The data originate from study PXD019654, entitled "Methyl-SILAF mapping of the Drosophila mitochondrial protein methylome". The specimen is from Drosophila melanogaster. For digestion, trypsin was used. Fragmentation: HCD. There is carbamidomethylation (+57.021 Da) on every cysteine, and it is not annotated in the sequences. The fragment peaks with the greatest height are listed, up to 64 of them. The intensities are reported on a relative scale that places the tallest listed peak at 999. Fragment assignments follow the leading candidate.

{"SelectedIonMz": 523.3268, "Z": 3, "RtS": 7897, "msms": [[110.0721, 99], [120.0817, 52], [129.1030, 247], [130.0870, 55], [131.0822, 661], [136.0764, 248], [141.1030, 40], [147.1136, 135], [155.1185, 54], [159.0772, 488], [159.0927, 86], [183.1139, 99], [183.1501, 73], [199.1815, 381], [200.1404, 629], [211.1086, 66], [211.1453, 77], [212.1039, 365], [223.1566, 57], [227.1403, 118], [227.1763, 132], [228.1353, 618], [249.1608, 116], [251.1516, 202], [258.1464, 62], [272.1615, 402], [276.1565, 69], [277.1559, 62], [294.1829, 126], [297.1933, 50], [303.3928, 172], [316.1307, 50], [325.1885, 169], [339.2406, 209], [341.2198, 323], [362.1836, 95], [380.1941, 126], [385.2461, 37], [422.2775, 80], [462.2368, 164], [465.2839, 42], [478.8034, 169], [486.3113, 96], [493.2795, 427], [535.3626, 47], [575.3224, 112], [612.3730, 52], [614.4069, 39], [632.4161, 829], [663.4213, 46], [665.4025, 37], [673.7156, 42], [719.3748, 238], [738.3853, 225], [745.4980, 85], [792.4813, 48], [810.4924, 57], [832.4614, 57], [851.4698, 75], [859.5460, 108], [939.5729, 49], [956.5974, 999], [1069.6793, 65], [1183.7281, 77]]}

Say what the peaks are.
- 120.0817: imm(F)
- 129.1030: y1-H2O
- 130.0870: y1-NH3
- 131.0822: a2
- 147.1136: y1
- 159.0772: b2
- 183.1501: int. LP-CO
- 199.1815: int. LI-CO
- 200.1404: int. IN-CO
- 211.1453: int. LP
- 212.1039: int. PN
- 227.1763: int. LI
- 228.1353: int. IN
- 272.1615: b3
- 277.1559: y2-NH3
- 294.1829: y2
- 325.1885: int. NLP
- 339.2406: int. PLK
- 341.2198: int. LIN
- 385.2461: b4
- 422.2775: y3
- 478.8034: y8 2+
- 486.3113: int. PLKF
- 535.3626: y4
- 612.3730: b6
- 632.4161: y5
- 663.4213: int. PNIPLK
- 745.4980: y6
- 859.5460: y7
- 939.5729: y8-NH3
- 956.5974: y8
- 1069.6793: y9
- 1183.7281: y10

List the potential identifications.
* SALINLPNIPLKFK | almost certain, 99%

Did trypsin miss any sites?
1, located after K12.